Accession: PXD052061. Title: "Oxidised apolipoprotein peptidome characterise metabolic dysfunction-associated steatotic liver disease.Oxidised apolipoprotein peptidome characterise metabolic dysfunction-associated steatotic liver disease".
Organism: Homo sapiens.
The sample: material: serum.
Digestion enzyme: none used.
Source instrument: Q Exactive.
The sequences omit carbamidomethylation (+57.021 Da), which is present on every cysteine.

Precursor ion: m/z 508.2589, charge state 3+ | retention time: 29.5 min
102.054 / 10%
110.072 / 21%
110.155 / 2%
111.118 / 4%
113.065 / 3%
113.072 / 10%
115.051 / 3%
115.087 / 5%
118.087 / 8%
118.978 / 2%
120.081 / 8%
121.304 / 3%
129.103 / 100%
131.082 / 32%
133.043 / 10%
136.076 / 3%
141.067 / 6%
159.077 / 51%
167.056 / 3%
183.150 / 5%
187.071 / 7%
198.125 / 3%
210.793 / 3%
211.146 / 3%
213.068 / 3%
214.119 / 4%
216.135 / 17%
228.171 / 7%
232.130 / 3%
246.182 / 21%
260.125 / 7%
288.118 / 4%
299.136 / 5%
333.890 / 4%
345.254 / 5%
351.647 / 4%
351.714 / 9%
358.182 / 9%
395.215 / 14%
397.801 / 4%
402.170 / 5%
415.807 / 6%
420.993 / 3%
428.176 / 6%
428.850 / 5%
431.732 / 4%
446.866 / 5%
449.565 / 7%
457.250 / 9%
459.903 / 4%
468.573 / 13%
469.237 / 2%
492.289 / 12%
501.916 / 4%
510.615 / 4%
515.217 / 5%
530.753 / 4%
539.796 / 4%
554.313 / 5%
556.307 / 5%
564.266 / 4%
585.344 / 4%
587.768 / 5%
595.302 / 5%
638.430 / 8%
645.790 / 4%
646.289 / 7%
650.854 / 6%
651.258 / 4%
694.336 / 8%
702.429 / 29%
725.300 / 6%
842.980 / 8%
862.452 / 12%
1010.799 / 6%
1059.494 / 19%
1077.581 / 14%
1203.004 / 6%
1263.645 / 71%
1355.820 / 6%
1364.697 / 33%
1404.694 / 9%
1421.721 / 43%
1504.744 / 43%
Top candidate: TGTGESKCPLM[Oxidation]VKV (prob. 99%)
Modifications: oxidation on M11 | Elemental formula: C63H111N17O22S2 | Theoretical neutral mass: 1521.7531 Da | Precursor error: +1.2 ppm | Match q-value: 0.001 | Protein: Transthyretin (TTR, P02766) | Position in protein: 23-36 | Protein's organism: Homo sapiens | Precursor neutral mass: 1521.755 Da | Stretches of unproven order: G4-E5, S6-K7, P9-L10
Annotated peaks: 118.087 -> y1 | 246.182 -> y2 | 345.254 -> y3 | 492.289 -> y4 | 702.429 -> y6 | 351.714 -> y6++ | 862.452 -> y7 | 431.732 -> y7++ | 1077.581 -> y9 | 1263.645 -> y11 | 1364.697 -> y12 | 1421.721 -> y13 | 159.077 -> b2 | 260.125 -> b3 | 228.171 -> y2-H2O | 638.430 -> y6-CH4SO | 595.302 -> y10-NH3++ | 1404.694 -> y13-NH3 | 141.067 -> b2-H2O | 299.136 -> b4-H2O | 428.176 -> b5-H2O | 515.217 -> b6-H2O | 402.170 -> b8-H2O++ | 694.336 -> b13-H2O++ | 131.082 -> a2 | 232.130 -> a3 | 183.150 -> internal PL-CO | 187.071 -> internal GE | 198.125 -> internal SK-H2O | 211.146 -> internal PL | 216.135 -> internal SK | 288.118 -> internal TGE | 358.182 -> internal PLM[Oxidation] | 457.250 -> internal PLM[Oxidation]V | 585.344 -> internal PLM[Oxidation]VK | 133.043 -> imm. C(cam)